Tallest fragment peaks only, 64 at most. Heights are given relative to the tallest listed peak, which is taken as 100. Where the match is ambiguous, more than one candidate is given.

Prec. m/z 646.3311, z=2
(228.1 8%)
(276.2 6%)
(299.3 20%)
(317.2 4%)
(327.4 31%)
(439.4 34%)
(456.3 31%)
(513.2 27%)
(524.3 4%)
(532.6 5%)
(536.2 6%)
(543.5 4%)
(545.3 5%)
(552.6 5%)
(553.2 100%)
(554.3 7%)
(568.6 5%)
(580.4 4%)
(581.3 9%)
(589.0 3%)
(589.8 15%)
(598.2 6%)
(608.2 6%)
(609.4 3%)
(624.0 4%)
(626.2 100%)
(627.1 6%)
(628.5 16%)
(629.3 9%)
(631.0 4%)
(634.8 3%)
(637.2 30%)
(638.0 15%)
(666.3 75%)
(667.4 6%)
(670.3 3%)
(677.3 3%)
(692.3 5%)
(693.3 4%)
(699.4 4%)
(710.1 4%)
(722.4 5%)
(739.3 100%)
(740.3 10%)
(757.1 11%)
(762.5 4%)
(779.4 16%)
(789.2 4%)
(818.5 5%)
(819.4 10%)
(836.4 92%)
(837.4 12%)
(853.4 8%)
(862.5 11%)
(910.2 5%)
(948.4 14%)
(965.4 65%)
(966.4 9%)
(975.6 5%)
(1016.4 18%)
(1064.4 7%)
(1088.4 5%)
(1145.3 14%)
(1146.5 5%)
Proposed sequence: [+42.0106]-ANVEGILNYEK (confident)
Molecular formula: C57H90N14O20; Mass error: +1.6 ppm; Explained intensity: 83%; Backbone bonds with an ion: 10 of 10; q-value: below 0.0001; Source protein: J domain-containing protein (BEMITA_LOCUS726, A0A9P0A0N6); Residues: 2-12; Taxon: Bemisia tabaci; Stretches of unproven order: none
Labelled peaks: 228.1 is b(2), 276.2 is y(2), 299.3 is a(3), 327.4 is b(3), 439.4 is y(3), 456.3 is b(4), 513.2 is b(5), 536.2 is y(4)-17, 553.2 is y(4), 554.3 is y(4) isotope, 589.8 is y(10)^2, 608.2 is b(6)-18, 626.2 is b(6), 627.1 is b(6) isotope, 637.2 is precursor-18^2, 666.3 is y(5), 667.4 is y(5) isotope, 722.4 is b(7)-17, 739.3 is b(7), 740.3 is b(7) isotope, 779.4 is y(6), 818.5 is y(7)-18, 819.4 is y(7)-17, 836.4 is y(7), 837.4 is y(7) isotope, 853.4 is b(8), 948.4 is y(8)-17, 965.4 is y(8), 966.4 is y(8) isotope, 1016.4 is b(9), 1064.4 is y(9), 1145.3 is b(10)

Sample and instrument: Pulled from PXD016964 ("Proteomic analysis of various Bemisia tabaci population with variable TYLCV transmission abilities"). Species: Bemisia tabaci. Adults ground in liquid nitrogen, TCA-acetone precipitation, urea solubilisation, DTT reduction, MMTS blocking, trypsin digestion, SPE desalting; nanoLC C18 on LTQ Orbitrap Velos, top-10 DDA, triplicate injections with blanks. Sample conditions: material: whole adult insects; medium: cotton seedlings. The protease here was trypsin. Recorded on LTQ Orbitrap Velos. Fragment tolerance: 0.5 m/z.